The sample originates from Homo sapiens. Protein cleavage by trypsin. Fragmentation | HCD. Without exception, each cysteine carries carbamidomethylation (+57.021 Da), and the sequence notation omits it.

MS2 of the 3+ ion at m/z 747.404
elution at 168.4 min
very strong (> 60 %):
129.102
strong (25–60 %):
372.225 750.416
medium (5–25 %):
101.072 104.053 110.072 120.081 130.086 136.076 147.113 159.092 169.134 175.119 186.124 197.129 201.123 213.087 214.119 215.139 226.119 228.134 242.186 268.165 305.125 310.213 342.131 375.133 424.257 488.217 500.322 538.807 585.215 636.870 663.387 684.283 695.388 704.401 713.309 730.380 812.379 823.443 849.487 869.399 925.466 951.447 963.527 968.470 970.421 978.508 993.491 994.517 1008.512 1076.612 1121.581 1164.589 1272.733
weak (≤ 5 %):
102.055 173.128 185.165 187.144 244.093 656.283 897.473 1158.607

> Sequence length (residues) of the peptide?
A total of 20 residues.

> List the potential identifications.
{"(carb)-LKPDEGGEVPVLNVSYKPQK": 0.99}

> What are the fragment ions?
101.07: immonium Q | 102.06: immonium E | 129.10: a1 | 130.09: y1-17 | 136.08: immonium Y | 147.11: y1 | 169.13: internal-VP-28 | 186.12: internal-NV-28 | 197.13: internal-VP | 213.09: internal-PD | 214.12: internal-NV | 226.12: internal-PQ | 228.13: internal-LN | 244.09: internal-EGG | 268.17: b2-17 | 310.21: internal-PVL | 342.13: internal-PDE | 372.23: y3 | 424.26: internal-PVLN | 500.32: y4 | 538.81: y9(2+) | 585.22: internal-PDEGGE | 636.87: y11(2+) | 663.39: y5 | 750.42: y6 | 849.49: y7 | 869.40: b8 | 951.45: b9-17 | 963.53: y8 | 968.47: b9 | 978.51: y18(2+) | 1076.61: y9 | 1164.59: b11 | 1272.73: y11

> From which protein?
ATP-binding cassette sub-family E member 1 (ABCE1, P61221), residues 396 to 415.

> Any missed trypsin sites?
No.